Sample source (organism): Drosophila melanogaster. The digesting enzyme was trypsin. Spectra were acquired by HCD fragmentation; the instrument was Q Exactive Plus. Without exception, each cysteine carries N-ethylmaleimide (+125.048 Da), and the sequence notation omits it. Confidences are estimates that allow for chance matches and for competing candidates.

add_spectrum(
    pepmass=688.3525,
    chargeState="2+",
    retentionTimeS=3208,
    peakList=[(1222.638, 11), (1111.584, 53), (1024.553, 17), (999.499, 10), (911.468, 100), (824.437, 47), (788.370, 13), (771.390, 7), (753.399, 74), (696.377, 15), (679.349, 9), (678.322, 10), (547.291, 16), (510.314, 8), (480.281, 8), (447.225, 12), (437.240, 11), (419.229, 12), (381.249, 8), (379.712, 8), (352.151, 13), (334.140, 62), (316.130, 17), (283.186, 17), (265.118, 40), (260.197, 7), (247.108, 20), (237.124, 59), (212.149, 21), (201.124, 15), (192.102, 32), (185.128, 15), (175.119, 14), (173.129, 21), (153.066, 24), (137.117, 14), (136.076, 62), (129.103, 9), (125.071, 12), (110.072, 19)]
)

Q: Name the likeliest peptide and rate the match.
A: YTSLSAGGENLAGK(+8.01)
Probability correct: 99%

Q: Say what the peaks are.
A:
212.15 y2
283.19 y3
510.31 y5
696.38 y7
753.40 y8
824.44 y9
911.47 y10
1024.55 y11
1111.58 y12
265.12 b2
352.15 b3
137.12 y1-H2O
547.29 y12-H2O^2
247.11 b2-H2O
334.14 b3-H2O
447.23 b4-H2O
237.12 a2
679.35 prec-H2O^2
173.13 internal-SL-CO
185.13 internal-LA
201.12 internal-SL
136.08 imm(Y)